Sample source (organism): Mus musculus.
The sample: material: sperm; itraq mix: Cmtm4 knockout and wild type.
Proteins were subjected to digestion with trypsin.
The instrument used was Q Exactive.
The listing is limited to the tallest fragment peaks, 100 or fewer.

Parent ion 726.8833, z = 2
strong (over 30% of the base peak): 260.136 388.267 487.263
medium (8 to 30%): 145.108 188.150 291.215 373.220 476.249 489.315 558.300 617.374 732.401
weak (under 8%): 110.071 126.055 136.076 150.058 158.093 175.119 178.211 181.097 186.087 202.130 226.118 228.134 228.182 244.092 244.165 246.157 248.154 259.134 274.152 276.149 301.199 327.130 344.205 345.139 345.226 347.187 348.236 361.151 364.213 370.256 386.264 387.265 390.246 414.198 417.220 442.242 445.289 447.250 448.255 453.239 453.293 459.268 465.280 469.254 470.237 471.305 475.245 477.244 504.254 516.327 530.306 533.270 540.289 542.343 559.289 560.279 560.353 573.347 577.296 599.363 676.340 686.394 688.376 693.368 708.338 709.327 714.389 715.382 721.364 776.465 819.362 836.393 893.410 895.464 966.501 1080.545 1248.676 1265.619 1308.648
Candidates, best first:
#1 [iTRAQ4plex]-DINAYN[Deamidated]GATPK[iTRAQ4plex] [near certain, 99%]
Chemical formula: C58[13C]6H101N15[15N]2O21; Calculated mass: 1451.7500 Da; Precursor error: +1.4 ppm; Bonds covered: 10 of 10; Source protein: Peroxiredoxin-6 (Prdx6b, Q8BG37); Position in protein: 85-95; Organism: Mus musculus; Observed mass: 1451.752 Da; Stretches of unproven order: none
Peak identities: {"y1": 291.215, "y2": 388.267, "y3": 489.315, "y4": 560.353, "y5": 617.374, "y6": 732.401, "y7": 895.464, "y8": 966.501, "y9": 1080.545, "b1": 260.136, "b2": 373.220, "b3": 487.263, "b4": 558.300, "b5": 721.364, "b6": 836.393, "b7": 893.410, "y2-H2O": 370.256, "y3-H2O": 471.305, "y4-H2O": 542.343, "y5-H2O": 599.363, "y6-H2O": 714.389, "y8-NH3^2": 475.245, "b3-H2O": 469.254, "b3-NH3": 470.237, "b4-H2O": 540.289, "b6-NH3": 819.362, "a2": 345.226, "a3": 459.268, "a4": 530.306, "a5": 693.368, "NA-CO internal": 158.093, "NA internal": 186.087, "IN internal": 228.134, "N[Deamidated]GA internal": 244.092, "N[Deamidated]GAT internal": 345.139, "Imm-Y": 136.076, "whole tag": 145.108}